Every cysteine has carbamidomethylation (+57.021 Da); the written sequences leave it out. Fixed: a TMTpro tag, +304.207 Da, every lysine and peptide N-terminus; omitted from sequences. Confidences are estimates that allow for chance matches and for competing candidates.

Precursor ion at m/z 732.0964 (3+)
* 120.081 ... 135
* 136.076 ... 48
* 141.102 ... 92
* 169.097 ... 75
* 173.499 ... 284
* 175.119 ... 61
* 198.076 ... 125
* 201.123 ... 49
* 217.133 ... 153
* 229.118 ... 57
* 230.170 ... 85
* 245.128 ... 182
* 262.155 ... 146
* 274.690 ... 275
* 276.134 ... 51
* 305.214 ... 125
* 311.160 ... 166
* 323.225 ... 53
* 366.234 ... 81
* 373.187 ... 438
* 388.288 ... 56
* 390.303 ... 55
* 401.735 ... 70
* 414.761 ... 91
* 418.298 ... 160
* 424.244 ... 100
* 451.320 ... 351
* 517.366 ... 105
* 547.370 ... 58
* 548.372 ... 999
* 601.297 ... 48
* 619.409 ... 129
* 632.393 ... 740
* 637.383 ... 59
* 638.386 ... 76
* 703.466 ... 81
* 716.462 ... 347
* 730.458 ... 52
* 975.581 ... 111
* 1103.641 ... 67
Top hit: LVDVPFQVEFPAPK (prob. 0.99)
Modifications: only the fixed ones; Calculated mass: 2193.2695 Da; Error: -1.0 ppm; Explained intensity: 74%; Protein's organism: Rattus norvegicus; Order not fixed by the main ion series: V4-F6, V8-F10
Assignments:
451.320,y1 +K
548.372,y2 +P
274.690,y2^2
619.409,y3 +A
716.462,y4 +P
418.298,b1 +L
517.366,b2 +V
632.393,b3 +D
975.581,b6 +VPF
1103.641,b7 +Q
390.303,a1
141.102,int PA-CO
169.097,int PA
201.123,int VE-CO
217.133,int PF-CO
229.118,int VE
245.128,int PF
276.134,int FQ
373.187,int PFQ
601.297,int PFQVE
120.081,imm. F
305.214,whole tag

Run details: The sample material stems from Rattus norvegicus. Recorded for this sample: material: whole brain. Protease used: trypsin. For these measurements the instrument was Orbitrap Fusion and fragmentation was done by HCD.